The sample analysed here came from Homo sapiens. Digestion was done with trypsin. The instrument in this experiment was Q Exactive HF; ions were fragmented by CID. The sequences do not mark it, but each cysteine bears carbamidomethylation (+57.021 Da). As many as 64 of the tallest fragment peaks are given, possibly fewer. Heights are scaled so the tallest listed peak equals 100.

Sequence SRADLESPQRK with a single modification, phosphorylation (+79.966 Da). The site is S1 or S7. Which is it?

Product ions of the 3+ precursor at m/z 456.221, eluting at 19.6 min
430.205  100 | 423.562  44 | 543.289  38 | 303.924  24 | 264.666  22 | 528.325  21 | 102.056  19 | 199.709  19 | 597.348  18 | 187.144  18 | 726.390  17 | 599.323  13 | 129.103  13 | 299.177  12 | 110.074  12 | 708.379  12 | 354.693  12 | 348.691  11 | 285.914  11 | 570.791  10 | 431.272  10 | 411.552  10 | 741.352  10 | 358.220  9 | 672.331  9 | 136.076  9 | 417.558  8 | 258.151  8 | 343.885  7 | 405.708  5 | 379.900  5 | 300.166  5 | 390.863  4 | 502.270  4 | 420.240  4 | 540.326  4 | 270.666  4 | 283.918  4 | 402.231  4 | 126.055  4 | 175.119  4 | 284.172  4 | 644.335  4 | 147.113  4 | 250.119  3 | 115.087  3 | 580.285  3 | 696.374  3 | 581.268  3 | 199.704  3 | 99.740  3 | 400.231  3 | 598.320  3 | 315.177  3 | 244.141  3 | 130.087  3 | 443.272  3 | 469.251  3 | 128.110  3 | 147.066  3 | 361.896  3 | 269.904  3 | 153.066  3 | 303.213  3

Result: site S7, SRADLES(ph)PQRK. What is seen for b4 at 430.205, b5 at 543.289 and b6 at 672.331 fits S7 and does not fit S1.

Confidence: 99%
Labelled peaks:
102.056	E immonium
129.103	y1-H2O
130.087	y1-NH3
147.113	y1
244.141	b2
264.666	y4 2+
299.177	y5-H3PO4 2+
303.213	y2
315.177	b3
420.240	y7-H3PO4 2+
423.562	p-H3PO4 3+
430.205	b4
431.272	y3
528.325	y4
543.289	b5
597.348	y5-H3PO4
644.335	a6
672.331	b6
726.390	y6-H3PO4
741.352	b7-H3PO4